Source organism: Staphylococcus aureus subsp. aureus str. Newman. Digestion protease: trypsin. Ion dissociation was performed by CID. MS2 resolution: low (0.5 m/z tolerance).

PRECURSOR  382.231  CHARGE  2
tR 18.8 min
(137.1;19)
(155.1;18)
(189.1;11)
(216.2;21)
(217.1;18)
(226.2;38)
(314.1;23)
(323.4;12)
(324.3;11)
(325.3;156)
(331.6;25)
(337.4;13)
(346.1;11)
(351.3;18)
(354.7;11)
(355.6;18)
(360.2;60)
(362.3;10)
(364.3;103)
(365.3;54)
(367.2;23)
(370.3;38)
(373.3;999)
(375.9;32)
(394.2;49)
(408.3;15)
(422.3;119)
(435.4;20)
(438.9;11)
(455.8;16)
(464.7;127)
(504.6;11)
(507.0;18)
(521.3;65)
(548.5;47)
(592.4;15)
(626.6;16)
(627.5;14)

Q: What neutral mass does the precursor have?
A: In daltons, 762.447, from (m/z − 1.00728) × 2.

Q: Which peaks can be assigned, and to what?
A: {"y3+": 325.3, "p-H2O++": 373.3, "b4-NH3+": 422.3}

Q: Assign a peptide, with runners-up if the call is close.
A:
  QPNVVAK(+8.01) [0.85]

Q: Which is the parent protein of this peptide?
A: Alkaline shock response membrane anchor protein AmaP (NWMN_2088, A0A0H3K9V4), residues 111 to 117.